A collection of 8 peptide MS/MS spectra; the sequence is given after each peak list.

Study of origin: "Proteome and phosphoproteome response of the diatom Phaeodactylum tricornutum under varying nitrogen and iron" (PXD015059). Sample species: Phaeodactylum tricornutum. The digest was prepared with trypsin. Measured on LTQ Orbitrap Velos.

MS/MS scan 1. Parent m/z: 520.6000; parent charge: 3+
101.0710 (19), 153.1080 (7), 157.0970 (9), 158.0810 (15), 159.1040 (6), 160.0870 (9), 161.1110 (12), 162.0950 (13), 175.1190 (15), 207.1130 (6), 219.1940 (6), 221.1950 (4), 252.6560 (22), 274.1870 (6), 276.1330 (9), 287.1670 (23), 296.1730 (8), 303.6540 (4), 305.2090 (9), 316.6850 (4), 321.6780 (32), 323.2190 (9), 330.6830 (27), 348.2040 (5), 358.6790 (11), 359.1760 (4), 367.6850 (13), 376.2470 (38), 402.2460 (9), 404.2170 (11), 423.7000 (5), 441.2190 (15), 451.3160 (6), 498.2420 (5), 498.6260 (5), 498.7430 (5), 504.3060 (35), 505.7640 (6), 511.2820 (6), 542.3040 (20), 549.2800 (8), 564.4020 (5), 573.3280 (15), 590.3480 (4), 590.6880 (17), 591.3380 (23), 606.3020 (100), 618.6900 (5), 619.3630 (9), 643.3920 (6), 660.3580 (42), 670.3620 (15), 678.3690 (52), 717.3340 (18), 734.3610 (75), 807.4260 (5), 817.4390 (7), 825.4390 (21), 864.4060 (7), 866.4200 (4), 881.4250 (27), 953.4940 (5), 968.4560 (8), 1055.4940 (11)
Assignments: 175.12 y1 +R, 274.19 y2 +V, 402.25 y3 +Q, 549.28 y4 +M[+15.9949], 606.30 y5 +G, 303.65 y5 2+, 734.36 y6 +Q, 367.69 y6 2+, 881.43 y7 +F, 441.22 y7 2+, 968.46 y8 +S, 1055.49 y9 +S, 376.25 b1 +[+304.2054]-A, 504.31 b2 +Q, 591.34 b3 +S, 678.37 b4 +S, 825.44 b5 +F, 953.49 b6 +Q, 542.30 y5-CH4SO, 670.36 y6-CH4SO, 717.33 y6-NH3, 359.18 y6-NH3 2+, 864.41 y7-NH3, 573.33 b3-H2O, 660.36 b4-H2O, 807.43 b5-H2O, 276.13 internal-FQ, 101.07 imm. Q
Call: [+304.2054]-AQSSFQGM[+15.9949]QVR picked at isotope +1 [secure]
PTMs: an iTRAQ 8-plex tag on the N-terminus and oxidation on M8 | Theoretical neutral mass: 1557.7876 Da | Measured neutral mass: 1558.778 Da (M+1 peak)

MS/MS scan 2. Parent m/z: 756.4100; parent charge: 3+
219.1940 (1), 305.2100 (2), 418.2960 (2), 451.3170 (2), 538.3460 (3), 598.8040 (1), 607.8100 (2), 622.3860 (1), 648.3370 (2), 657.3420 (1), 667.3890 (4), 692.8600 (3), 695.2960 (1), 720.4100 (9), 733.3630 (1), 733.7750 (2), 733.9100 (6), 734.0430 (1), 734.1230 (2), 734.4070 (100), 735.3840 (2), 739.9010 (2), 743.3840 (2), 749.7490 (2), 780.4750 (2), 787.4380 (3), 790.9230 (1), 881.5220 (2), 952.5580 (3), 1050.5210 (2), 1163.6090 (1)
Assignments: 451.32 y1 +K[+304.2054], 538.35 y2 +S, 667.39 y3 +E, 780.48 y4 +L, 881.52 y5 +T, 952.56 y6 +A, 739.90 y11 2+, 787.44 b4, 607.81 b8 2+, 657.34 b9 2+ +V, 692.86 b10 2+ +A, 743.38 b11 2+ +T, 598.80 b8-H2O 2+, 648.34 b9-H2O 2+, 790.92 b12-H2O 2+, 749.75 precursor-H2O 3+, 305.21 cleaved tag
Call: [+304.2054]-HM[+15.9949]VVPQDSVATLESK[+304.2054] picked at isotope +2 [probable] / [+304.2054]-H[+15.9949]MVVPQDSVATLESK[+304.2054] picked at isotope +2 [outside chance]
PTMs: an iTRAQ 8-plex tag on the N-terminus, oxidation on M2 and an iTRAQ 8-plex tag on K15 | Theoretical neutral mass: 2264.2296 Da | Measured neutral mass: 2266.208 Da (M+2 peak)

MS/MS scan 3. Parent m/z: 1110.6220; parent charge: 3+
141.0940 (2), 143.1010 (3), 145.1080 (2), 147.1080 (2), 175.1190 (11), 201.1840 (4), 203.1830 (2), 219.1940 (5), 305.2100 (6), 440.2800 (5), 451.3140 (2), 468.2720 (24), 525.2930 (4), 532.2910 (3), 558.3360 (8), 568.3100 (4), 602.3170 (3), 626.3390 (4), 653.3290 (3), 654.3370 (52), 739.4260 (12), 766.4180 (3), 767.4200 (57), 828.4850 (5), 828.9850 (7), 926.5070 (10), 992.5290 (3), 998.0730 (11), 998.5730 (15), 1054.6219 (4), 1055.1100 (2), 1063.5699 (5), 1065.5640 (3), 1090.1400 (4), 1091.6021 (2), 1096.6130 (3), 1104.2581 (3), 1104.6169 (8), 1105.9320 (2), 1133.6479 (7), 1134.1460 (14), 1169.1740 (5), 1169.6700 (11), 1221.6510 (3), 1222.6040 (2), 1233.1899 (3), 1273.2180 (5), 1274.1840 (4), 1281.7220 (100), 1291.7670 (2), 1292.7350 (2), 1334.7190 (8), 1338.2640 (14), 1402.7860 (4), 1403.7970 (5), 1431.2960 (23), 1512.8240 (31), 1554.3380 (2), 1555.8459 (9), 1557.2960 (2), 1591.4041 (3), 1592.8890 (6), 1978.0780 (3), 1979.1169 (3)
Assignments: 175.12 y1 +R, 558.34 y6, 926.51 y10, 828.49 y16 2+, 998.07 y19 2+ +PLE, 1054.62 y20 2+ +I, 1090.14 y21 2+ +A, 1133.65 y22 2+ +S, 1169.17 y23 2+ +A, 1233.19 y24 2+ +Q, 1281.72 y25 2+ +P, 1338.26 y26 2+ +I, 1402.79 y27 2+ +E, 1431.30 y28 2+ +G, 468.27 b1 +[+304.2054]-Y, 525.29 b2 +G, 654.34 b3 +E, 767.42 b4 +I, 992.53 b6 +PQ, 1063.57 b7 +A, 1221.65 b9 +SA, 1334.72 b10 +I, 1065.56 y11-NH3, 1291.77 y13-NH3, 1978.08 y19-NH3, 1273.22 y25-NH3 2+, 1512.82 b27-NH3 2+, 440.28 a1, 626.34 a3, 739.43 a4, 1104.62 precursor-NH3 3+, 568.31 internal-PQASAI, 305.21 cleaved tag, 828.99 y16 2+ isotope, 998.57 y19 2+ isotope, 1134.15 y22 2+ isotope, 1169.67 y23 2+ isotope
Call: [+304.2054]-YGEIPQASAIPLEYLALLRPAAEGAAALR picked at isotope +1 [secure]
PTMs: an iTRAQ 8-plex tag on the N-terminus | Theoretical neutral mass: 3327.8498 Da | Measured neutral mass: 3328.844 Da (M+1 peak)

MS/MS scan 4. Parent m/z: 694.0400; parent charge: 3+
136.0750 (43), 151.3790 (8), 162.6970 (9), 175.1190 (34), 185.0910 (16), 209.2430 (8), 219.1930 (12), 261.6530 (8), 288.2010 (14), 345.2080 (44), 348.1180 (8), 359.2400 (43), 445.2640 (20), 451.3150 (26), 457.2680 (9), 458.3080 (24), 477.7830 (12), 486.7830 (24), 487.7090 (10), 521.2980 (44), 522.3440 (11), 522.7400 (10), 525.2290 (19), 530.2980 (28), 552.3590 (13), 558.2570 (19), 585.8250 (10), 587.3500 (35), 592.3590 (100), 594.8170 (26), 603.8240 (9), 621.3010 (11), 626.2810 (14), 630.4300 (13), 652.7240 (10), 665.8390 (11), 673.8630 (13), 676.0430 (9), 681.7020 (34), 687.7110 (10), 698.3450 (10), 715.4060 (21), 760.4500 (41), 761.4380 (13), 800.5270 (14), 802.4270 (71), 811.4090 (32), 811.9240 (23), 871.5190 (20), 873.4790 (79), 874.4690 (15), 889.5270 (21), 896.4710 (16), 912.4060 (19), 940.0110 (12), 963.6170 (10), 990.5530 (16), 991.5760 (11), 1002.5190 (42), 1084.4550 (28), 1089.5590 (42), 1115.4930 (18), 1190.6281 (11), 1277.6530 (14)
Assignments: 175.12 y1 +R, 288.20 y2 +I, 359.24 y3 +A, 458.31 y4 +V, 587.35 y5 +E, 715.41 y6 +Q, 873.48 y8 +AS, 1002.52 y9 +E, 1089.56 y10 +S, 592.36 b3 +[+304.2054]-SSL, 889.53 b6 +PLS, 871.52 b6-H2O, 687.71 precursor-H2O 3+
Call: [+304.2054]-SSLPLSTSEASQEVAIR picked at isotope +1 [secure]
PTMs: an iTRAQ 8-plex tag on the N-terminus | Theoretical neutral mass: 2078.1162 Da | Measured neutral mass: 2079.098 Da (M+1 peak)

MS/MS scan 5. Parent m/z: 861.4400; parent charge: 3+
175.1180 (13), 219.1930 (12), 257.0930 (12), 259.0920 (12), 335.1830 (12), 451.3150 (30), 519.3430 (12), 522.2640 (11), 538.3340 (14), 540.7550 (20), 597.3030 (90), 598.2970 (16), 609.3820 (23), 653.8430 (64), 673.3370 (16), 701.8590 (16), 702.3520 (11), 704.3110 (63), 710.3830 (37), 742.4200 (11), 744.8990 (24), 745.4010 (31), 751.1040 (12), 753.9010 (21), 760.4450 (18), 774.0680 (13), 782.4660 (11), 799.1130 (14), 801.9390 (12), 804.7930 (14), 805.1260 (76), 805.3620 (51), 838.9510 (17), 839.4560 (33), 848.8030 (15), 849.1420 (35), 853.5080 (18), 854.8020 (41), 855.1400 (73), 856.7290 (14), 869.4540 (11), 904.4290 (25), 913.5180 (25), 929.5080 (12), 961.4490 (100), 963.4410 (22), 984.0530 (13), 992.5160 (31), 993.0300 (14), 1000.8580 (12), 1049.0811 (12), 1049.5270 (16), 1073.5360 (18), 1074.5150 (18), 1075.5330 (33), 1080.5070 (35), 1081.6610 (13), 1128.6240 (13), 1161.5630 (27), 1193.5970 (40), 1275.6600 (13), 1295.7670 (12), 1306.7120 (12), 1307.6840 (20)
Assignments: 175.12 y1 +R, 704.31 y7, 805.36 y8 +T, 904.43 y9 +V, 961.45 y10 +G, 1161.56 y12 +SL, 1080.51 b7, 1193.60 b8 +L
Call: [+304.2054]-GM[+15.9949]IDLDDLLLSLGVTPC[+57.0215]GAGSR picked at isotope +2 [probable]
PTMs: an iTRAQ 8-plex tag on the N-terminus, oxidation on M2 and carbamidomethylation on C17 | Theoretical neutral mass: 2579.3242 Da | Measured neutral mass: 2581.298 Da (M+2 peak)

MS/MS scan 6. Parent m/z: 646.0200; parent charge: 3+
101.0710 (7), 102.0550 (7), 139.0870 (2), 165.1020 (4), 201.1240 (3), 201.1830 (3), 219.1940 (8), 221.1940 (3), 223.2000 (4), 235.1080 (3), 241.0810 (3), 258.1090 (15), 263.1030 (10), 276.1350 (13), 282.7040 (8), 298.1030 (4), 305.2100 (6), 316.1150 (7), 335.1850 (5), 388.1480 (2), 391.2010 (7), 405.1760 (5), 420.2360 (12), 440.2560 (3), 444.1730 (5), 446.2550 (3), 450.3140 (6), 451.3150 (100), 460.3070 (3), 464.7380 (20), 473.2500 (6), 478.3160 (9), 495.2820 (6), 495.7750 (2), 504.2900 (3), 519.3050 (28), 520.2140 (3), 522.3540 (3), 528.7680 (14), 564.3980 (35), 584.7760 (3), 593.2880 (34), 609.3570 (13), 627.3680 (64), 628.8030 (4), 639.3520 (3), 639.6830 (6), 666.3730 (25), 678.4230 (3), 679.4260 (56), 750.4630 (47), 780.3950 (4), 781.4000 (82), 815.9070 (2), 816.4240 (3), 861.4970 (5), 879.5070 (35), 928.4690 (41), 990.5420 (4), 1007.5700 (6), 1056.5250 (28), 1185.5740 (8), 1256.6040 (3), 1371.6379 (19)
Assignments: 451.32 y1 +K[+304.2054], 564.40 y2 +I, 282.70 y2 2+, 679.43 y3 +D, 750.46 y4 +A, 879.51 y5 +E, 440.26 y5 2+, 1007.57 y6 +Q, 504.29 y6 2+, 420.24 b1 +[+304.2054]-D, 519.31 b2 +V, 666.37 b3 +F, 781.40 b4 +D, 928.47 b5 +F, 1056.53 b6 +Q, 1185.57 b7 +E, 1256.60 b8 +A, 1371.64 b9 +D, 861.50 y5-H2O, 990.54 y6-NH3, 495.28 y6-H2O 2+, 495.78 y6-NH3 2+, 639.68 precursor-H2O 3+, 235.11 internal-FD-CO, 258.11 internal-QE, 263.10 internal-FD, 276.14 internal-FQ, 298.10 internal-EAD-H2O, 316.12 internal-EAD, 405.18 internal-FQE, 444.17 internal-QEAD, 101.07 imm. Q, 102.06 imm. E, 305.21 cleaved tag
Call: [+304.2054]-DVFDFQEADIK[+304.2054] picked at isotope +1 [secure]
PTMs: an iTRAQ 8-plex tag on the N-terminus and an iTRAQ 8-plex tag on K11 | Theoretical neutral mass: 1934.0247 Da | Measured neutral mass: 1935.038 Da (M+1 peak)

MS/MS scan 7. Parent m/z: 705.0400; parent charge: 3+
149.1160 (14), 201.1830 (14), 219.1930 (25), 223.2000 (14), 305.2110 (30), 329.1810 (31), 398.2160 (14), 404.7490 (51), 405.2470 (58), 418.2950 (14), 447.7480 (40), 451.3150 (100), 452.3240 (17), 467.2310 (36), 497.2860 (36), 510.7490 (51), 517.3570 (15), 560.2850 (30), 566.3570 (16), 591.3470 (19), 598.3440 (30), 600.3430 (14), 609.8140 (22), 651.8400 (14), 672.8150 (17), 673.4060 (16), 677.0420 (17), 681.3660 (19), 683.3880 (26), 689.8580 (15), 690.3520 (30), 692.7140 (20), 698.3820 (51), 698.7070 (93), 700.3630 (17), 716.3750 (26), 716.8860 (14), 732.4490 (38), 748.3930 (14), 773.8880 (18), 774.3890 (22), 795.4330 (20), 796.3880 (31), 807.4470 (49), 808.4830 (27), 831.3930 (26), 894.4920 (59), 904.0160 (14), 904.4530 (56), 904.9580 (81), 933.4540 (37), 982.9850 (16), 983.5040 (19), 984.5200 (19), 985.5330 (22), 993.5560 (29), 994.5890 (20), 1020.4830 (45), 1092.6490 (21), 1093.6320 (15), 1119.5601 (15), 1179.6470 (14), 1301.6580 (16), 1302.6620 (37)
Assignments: 451.32 y1 +K[+304.2054], 681.37 y3 +DD, 796.39 y4 +D, 933.45 y5 +H, 467.23 y5 2+, 1020.48 y6 +S, 510.75 y6 2+, 1119.56 y7 +V, 560.29 y7 2+, 609.81 y8 2+ +V, 795.43 b6, 894.49 b7 +V, 993.56 b8 +V, 1092.65 b9 +V, 1179.65 b10 +S, 716.38 b12 2+ +HD, 773.89 b13 2+ +D, 831.39 b14 2+ +D, 698.71 precursor-H2O 3+, 305.21 cleaved tag, 774.39 b13 2+ isotope
Call: [+304.2054]-GSGAFAVVVSHDDDK[+304.2054] picked at isotope +1 [secure]
PTMs: an iTRAQ 8-plex tag on the N-terminus and an iTRAQ 8-plex tag on K15 | Theoretical neutral mass: 2111.1109 Da | Measured neutral mass: 2112.098 Da (M+1 peak)

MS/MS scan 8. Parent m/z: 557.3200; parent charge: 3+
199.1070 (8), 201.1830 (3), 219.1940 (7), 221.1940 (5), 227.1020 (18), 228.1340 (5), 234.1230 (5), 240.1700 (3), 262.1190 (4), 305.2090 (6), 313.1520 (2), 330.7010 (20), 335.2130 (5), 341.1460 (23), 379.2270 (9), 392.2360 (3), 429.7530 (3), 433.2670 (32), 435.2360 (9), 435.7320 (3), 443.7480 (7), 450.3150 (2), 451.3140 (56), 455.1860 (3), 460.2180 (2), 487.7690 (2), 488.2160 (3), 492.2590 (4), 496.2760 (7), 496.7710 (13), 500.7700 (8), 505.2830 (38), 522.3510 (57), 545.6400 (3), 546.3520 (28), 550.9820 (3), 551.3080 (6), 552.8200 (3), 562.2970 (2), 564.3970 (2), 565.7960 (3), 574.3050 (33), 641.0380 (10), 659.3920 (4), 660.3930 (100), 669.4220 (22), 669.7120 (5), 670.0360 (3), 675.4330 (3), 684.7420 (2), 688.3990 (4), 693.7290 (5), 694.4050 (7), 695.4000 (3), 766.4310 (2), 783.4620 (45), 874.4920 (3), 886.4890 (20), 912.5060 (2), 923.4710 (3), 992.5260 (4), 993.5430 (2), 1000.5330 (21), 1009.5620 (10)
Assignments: 451.31 y1 +K[+304.2054], 522.35 y2 +A, 669.42 y3 +F, 335.21 y3 2+, 783.46 y4 +N, 392.24 y4 2+, 912.51 y5 +E, 1009.56 y6 +P, 505.28 y6 2+, 562.30 y7 2+ +N, 433.27 b1 +[+304.2054]-Q, 546.35 b2 +I, 660.39 b3 +N, 886.49 b5 +PE, 1000.53 b6 +N, 766.43 y4-NH3, 992.53 y6-NH3, 496.28 y6-H2O 2+, 496.77 y6-NH3 2+, 550.98 precursor-H2O 3+, 551.31 precursor-NH3 3+, 199.11 internal-PE-CO, 227.10 internal-PE, 228.13 internal-IN, 234.12 internal-NF-CO, 262.12 internal-NF, 341.15 internal-NPE, 455.19 internal-NPEN, 305.21 cleaved tag
Call: [+304.2054]-QINPENFAK[+304.2054] picked at isotope +1 [secure]
PTMs: an iTRAQ 8-plex tag on the N-terminus and an iTRAQ 8-plex tag on K9 | Theoretical neutral mass: 1667.9456 Da | Measured neutral mass: 1668.938 Da (M+1 peak)